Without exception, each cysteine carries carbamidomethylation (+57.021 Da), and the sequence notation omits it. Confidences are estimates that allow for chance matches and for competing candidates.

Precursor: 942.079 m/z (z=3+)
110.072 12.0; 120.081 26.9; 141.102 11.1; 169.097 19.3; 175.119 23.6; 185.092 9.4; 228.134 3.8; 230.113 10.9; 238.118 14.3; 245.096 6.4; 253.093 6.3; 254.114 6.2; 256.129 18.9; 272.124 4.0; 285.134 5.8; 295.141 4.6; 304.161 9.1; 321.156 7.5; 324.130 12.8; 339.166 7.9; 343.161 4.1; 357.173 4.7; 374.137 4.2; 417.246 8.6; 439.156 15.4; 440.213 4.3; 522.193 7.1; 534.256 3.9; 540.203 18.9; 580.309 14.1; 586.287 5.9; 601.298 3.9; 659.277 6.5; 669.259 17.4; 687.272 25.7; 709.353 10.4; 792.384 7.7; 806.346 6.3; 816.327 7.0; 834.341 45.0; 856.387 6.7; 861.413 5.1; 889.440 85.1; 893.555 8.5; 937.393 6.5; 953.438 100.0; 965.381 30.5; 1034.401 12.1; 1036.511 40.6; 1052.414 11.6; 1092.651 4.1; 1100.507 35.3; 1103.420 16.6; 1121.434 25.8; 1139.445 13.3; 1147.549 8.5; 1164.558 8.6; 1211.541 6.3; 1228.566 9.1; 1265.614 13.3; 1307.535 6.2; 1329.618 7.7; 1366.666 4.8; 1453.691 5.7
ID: DAHDTFFMSSPASTTQFPM(ox)EYLER
P(correct): 99%
Other contenders: none
Modifications: oxidation on M19
Molecular formula: C124H178N30O42S2
Theoretical neutral mass: 2823.2156 Da
Share of listed intensity explained: 90%
Backbone bonds with an ion: 19 of 23
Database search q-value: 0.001
Measured neutral mass: 2823.215 Da
Assigned peaks:
110.072 12.0 = imm. H; 120.081 26.9 = imm. F; 141.102 11.1 = PA-CO internal; 169.097 19.3 = PA internal; 175.119 23.6 = y1; 185.092 9.4 = SP internal; 228.134 3.8 = ?; 230.113 10.9 = TQ internal; 238.118 14.3 = SPA-H2O internal; 245.096 6.4 = PM(ox) internal; 253.093 6.3 = HD internal; 254.114 6.2 = SSP-H2O internal; 256.129 18.9 = SPA internal; 272.124 4.0 = SSP internal; 285.134 5.8 = ?; 295.141 4.6 = ?; 304.161 9.1 = y2; 321.156 7.5 = ?; 324.130 12.8 = b3; 339.166 7.9 = ?; 343.161 4.1 = SSPA internal; 357.173 4.7 = PAST internal; 374.137 4.2 = PM(ox)E internal; 417.246 8.6 = y3; 439.156 15.4 = b4; 440.213 4.3 = ?; 522.193 7.1 = b5-H2O; 534.256 3.9 = ?; 540.203 18.9 = b5; 580.309 14.1 = y4; 586.287 5.9 = PASTTQ internal; 601.298 3.9 = ?; 659.277 6.5 = a6; 669.259 17.4 = b6-H2O; 687.272 25.7 = b6; 709.353 10.4 = y5; 792.384 7.7 = y6-CH4SO; 806.346 6.3 = a7; 816.327 7.0 = b7-H2O; 834.341 45.0 = b7; 856.387 6.7 = y6; 861.413 5.1 = ?; 889.440 85.1 = y7-CH4SO; 893.555 8.5 = ?; 937.393 6.5 = a8; 953.438 100.0 = y7; 965.381 30.5 = b8; 1034.401 12.1 = b9-H2O; 1036.511 40.6 = y8-CH4SO; 1052.414 11.6 = b9; 1092.651 4.1 = ?; 1100.507 35.3 = y8; 1103.420 16.6 = ?; 1121.434 25.8 = b10-H2O; 1139.445 13.3 = b10; 1147.549 8.5 = ?; 1164.558 8.6 = ?; 1211.541 6.3 = y9-NH3; 1228.566 9.1 = y9; 1265.614 13.3 = y10-CH4SO; 1307.535 6.2 = b12; 1329.618 7.7 = y10; 1366.666 4.8 = y11-CH4SO; 1453.691 5.7 = y12-CH4SO

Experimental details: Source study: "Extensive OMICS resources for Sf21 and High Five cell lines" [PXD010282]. The study covers Spodoptera frugiperda and Trichoplusia ni. The sample: strain: Sf21; material: cells; extract: tryptic peptides, high pH reversed-phase prefractionated; method: MaxQuant Andromeda peak list, HCD FTMS. Digestion enzyme: trypsin. Fragment peaks have been charge-reduced to 1+ wherever their charge could be determined.